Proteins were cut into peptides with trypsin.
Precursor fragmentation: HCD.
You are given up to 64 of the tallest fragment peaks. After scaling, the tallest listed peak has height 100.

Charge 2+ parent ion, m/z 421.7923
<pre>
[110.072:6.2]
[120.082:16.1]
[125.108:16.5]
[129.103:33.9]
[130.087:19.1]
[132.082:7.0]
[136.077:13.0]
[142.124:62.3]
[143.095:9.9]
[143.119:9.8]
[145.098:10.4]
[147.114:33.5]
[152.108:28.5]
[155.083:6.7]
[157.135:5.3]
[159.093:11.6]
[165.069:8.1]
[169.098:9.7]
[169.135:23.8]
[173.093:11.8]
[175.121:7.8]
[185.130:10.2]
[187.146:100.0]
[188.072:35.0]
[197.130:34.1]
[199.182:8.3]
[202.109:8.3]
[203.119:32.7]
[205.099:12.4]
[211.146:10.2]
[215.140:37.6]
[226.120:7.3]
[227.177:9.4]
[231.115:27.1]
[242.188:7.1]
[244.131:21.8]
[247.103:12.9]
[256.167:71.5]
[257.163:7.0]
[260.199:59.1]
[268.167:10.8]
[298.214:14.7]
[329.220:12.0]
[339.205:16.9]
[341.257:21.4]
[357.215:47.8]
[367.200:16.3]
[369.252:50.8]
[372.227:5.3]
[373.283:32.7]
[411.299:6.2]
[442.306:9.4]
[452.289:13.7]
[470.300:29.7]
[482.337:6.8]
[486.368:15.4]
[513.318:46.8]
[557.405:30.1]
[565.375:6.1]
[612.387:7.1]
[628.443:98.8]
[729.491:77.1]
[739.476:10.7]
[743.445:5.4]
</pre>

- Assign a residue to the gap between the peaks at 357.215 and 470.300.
  A residue mass of 113.084, that of leucine or isoleucine (L/I), matches the observed gap of 113.085.

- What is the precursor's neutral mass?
  841.570 Da, from (m/z − 1.00728) × 2.

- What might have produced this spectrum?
  LTAALILK [99%]

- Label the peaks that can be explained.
  y1-H2O at 129.103; y1-NH3 at 130.087; internal TA-CO at 145.098; y1 at 147.114; internal TA-H2O at 155.083; internal AL-CO at 157.135; internal TA at 173.093; internal AL at 185.130; a2 at 187.146; b2-H2O at 197.130; internal LI-CO at 199.182; b2 at 215.140; internal TAA-H2O at 226.120; internal LI at 227.177; y2-H2O at 242.188; internal TAA at 244.131; internal AAL at 256.167; y2 at 260.199; b3-H2O at 268.167; internal ALI at 298.214; a4 at 329.220; b4-H2O at 339.205; b4 at 357.215; internal AALI at 369.252; y3 at 373.283; internal ALIL at 411.299; a5 at 442.306; b5-H2O at 452.289; b5 at 470.300; y4 at 486.368; y5 at 557.405; b6-H2O at 565.375; y6 at 628.443; y7 at 729.491

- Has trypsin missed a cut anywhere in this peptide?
  It has none.

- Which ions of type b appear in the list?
  b2, b4 and b5.

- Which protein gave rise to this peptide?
  AT-rich interactive domain-containing protein 2 (ARID2, Q68CP9), residues 1770 to 1777.